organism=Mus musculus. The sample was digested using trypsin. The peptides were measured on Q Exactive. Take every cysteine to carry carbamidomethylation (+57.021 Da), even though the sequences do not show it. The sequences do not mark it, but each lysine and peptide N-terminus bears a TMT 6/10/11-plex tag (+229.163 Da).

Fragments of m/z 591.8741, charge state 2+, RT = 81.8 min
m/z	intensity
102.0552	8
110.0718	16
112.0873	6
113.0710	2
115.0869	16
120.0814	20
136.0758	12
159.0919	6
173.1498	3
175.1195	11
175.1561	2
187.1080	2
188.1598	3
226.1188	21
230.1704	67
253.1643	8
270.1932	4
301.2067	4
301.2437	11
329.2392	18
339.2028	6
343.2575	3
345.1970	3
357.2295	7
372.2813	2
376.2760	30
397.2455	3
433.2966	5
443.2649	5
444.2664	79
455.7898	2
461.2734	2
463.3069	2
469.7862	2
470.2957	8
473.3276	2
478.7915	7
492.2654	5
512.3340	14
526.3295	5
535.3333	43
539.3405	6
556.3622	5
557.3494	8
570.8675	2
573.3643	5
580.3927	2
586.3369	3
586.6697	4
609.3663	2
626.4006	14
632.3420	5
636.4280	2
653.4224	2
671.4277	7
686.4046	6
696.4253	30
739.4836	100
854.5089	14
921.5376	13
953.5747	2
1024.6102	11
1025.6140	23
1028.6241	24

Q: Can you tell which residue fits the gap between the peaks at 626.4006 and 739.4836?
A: Subtraction gives 113.0830, which matches the residue mass of leucine or isoleucine (L/I) (113.0841).

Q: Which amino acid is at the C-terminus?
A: Leucine or isoleucine [L/I].

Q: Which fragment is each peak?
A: 739.4836 (y6), 444.2664 (b2), 230.1704 (whole tag), 696.4253 (b4-17), 226.1188 (PQ internal), 329.2392 (b1), 854.5089 (y7), 626.4006 (y5), 921.5376 (b6-17), 301.2437 (a1), 557.3494 (b3), 470.2957 (y4), 357.2295 (b4^2), 339.2028 (PQL internal), 112.0873 (imm. R-17), 539.3405 (b3-18), 526.3295 (b7^2), 270.1932 (IR internal), 397.2455 (b5-17^2), 609.3663 (y5-17), 461.2734 (b6-17^2), 469.7862 (b6^2)

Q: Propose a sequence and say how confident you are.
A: VDIRPQLL
Probability: 0.99

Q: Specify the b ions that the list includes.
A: b1, b2, b3, b4, b6 and b7.

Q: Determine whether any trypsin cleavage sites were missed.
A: It has none.

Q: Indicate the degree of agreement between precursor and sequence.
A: Calculated m/z: 591.8740; error: +0.1 ppm.

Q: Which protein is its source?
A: Heterochromatin protein 1-binding protein 3 (Hp1bp3, Q3TEA8), residues 294 to 301.